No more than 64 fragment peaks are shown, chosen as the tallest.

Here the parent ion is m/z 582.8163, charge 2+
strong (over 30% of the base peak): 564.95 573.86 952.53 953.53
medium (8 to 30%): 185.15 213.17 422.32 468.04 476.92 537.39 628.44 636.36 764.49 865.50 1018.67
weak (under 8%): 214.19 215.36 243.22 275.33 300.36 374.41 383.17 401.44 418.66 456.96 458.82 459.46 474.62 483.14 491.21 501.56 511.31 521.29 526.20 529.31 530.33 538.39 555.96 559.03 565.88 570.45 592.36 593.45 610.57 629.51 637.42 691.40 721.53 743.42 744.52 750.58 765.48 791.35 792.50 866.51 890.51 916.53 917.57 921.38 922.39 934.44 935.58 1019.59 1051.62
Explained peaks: 275.33 (y2 +QK); 422.32 (y3 +F); 537.39 (y4 +D); 636.36 (y5 +V); 764.49 (y6 +Q); 865.50 (y7 +T); 952.53 (y8 +S); 476.92 (y8^2); 1051.62 (y9 +V); 213.17 (b2 +LV); 300.36 (b3 +S); 401.44 (b4 +T); 529.31 (b5 +Q); 628.44 (b6 +V); 743.42 (b7 +D); 890.51 (b8 +F); 1018.67 (b9 +Q); 934.44 (y8-H2O); 935.58 (y8-NH3); 468.04 (y8-H2O^2); 511.31 (b5-H2O); 185.15 (a2); 573.86 (precursor-H2O^2); 530.33 (b5 13C); 538.39 (y4 13C); 629.51 (b6 13C); 637.42 (y5 13C); 744.52 (b7 13C); 765.48 (y6 13C); 866.51 (y7 13C); 953.53 (y8 13C); 1019.59 (b9 13C)
Suggested sequence: LVSTQVDFQK, high
Mods: none
Molecular formula: C52H85N13O17
Calculated mass: 1163.6186 Da
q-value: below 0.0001
Order not shown by the fragments: none

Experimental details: Species in the dataset: Bathymodiolus thermophilus and Bathymodiolus azoricus. Experimental condition: material: gill tissue. For digestion, trypsin was used. Low-resolution MS/MS; allow 0.5 m/z on fragment masses.